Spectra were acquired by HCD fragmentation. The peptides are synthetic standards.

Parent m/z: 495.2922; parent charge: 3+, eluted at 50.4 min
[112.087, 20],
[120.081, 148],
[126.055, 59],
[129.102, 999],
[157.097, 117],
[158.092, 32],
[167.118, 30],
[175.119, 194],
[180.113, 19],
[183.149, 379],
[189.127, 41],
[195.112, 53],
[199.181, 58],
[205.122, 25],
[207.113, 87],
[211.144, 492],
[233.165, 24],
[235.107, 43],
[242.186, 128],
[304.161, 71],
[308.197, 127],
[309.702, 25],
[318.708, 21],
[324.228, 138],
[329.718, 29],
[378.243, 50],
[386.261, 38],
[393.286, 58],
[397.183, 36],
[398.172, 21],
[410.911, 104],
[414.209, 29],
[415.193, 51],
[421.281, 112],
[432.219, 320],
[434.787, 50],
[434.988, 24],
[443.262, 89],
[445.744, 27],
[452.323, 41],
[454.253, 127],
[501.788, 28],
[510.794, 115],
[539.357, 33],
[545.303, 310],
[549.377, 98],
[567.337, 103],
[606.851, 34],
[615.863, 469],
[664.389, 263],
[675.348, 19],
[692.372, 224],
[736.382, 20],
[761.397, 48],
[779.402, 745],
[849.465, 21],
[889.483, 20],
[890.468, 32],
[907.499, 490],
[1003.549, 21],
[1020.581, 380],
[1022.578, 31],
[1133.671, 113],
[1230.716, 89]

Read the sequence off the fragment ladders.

The precursor has m/z 495.2922 and charge 3+, which gives a neutral mass of 1482.855 Da.

y ions read from the C-terminal end; the starting point is water plus a proton (19.018):
y1 175.119: +156.101 = R
y2 304.161: +129.042 = E
y3 432.219: +128.058 = Q
y4 545.303: +113.084 = L/I
y5 692.372: +147.069 = F
y6 779.402: +87.030 = S
y7 907.499: +128.097 = K
y8 1020.581: +113.082 = L/I
y9 1133.671: +113.090 = L/I
y10 1230.716: +97.045 = P
Gap from the last y ion to MH+: 253.15 = tentatively P + R, order unknown

Result: (253.15 Da)PLLKSFLQER, incomplete where a mass is shown. Each L may be isoleucine.

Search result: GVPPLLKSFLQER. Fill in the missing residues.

The gap of 253.15 is GVP, calculated 253.143.
The peptide's calculated mass is 1482.856 Da.

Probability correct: 99%
Fragment assignments:
129.102 → a(2)
779.402 → y(6)
211.144 → internal-PL
907.499 → y(7)
615.863 → y(10)²⁺
1020.581 → y(8)
183.149 → internal-PL-CO
432.219 → y(3)
545.303 → y(4)
664.389 → y(11)²⁺
692.372 → y(5)
175.119 → y(1)
120.081 → imm(F)
324.228 → internal-PLL
242.186 → internal-LK
308.197 → internal-PPL
454.253 → y(7)²⁺
157.097 → b(2)
510.794 → y(8)²⁺
1133.671 → y(9)
421.281 → internal-PPLL
410.911 → y(10)³⁺
567.337 → y(9)²⁺
549.377 → internal-PPLLK
443.262 → y(11)³⁺
1230.716 → y(10)
207.113 → internal-SF-CO
304.161 → y(2)
195.112 → internal-PP
415.193 → y(3)-NH3
761.397 → y(6)-H2O
235.107 → internal-SF
452.323 → internal-PLLK
606.851 → y(10)-H2O²⁺
539.357 → internal-PLLKS
158.092 → y(1)-NH3
890.468 → y(7)-NH3
167.118 → internal-PP-CO
414.209 → y(3)-H2O
501.788 → y(8)-H2O²⁺
445.744 → y(7)-NH3²⁺
1003.549 → y(8)-NH3
889.483 → y(7)-H2O
112.087 → imm(R-NH3)
675.348 → y(5)-NH3